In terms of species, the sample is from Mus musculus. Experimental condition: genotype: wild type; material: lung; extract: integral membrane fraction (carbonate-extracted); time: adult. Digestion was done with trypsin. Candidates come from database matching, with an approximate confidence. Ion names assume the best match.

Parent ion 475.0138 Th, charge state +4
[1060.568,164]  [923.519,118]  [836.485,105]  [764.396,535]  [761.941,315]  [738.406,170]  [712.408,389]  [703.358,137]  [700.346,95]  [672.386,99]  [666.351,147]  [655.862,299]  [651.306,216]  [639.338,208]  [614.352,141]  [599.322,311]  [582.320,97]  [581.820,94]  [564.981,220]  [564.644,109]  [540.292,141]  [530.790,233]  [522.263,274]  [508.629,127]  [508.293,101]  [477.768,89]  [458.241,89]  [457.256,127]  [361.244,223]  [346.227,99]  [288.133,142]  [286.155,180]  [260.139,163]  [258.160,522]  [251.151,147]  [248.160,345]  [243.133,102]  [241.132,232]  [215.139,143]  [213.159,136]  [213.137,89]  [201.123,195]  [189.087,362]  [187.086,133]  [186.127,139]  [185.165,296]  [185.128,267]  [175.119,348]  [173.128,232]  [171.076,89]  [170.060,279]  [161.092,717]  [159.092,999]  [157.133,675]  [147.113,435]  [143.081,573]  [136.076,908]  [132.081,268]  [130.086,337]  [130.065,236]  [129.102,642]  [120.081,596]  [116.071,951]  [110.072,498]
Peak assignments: imm. H at 110.072 | y2-17(2+) at 116.071 | y1-18 at 129.102 | y1-17 at 130.086 | imm. Y at 136.076 | y1 at 147.113 | imm. W at 159.092 | a2 at 161.092 | b2-18 at 171.076 | internal-VI-28 at 185.165 | b2 at 189.087 | internal-VI at 213.159 | internal-LT at 215.139 | y2 at 248.160 | internal-LH at 251.151 | internal-WV-28 at 258.160 | internal-TW-28 at 260.139 | internal-WV at 286.155 | internal-TW at 288.133 | y3 at 361.244 | y12(3+) at 508.293 | y12(3+) isotope at 508.629 | y8(2+) at 530.790 | y9(2+) at 599.322 | y5 at 639.338 | y10(2+) at 655.862 | y11(2+) at 712.408 | y6 at 738.406 | y12(2+) at 761.941 | y7 at 923.519 | y8 at 1060.568
ID: STWVILHHK(cam)VYDLTK
Conf.: 0.75
Also possible: STWVILHH(cam)KVYDLTK, 0.15
Same sequence; the site is what is uncertain.
Protein match: Cytochrome b5 (Cyb5a, P56395)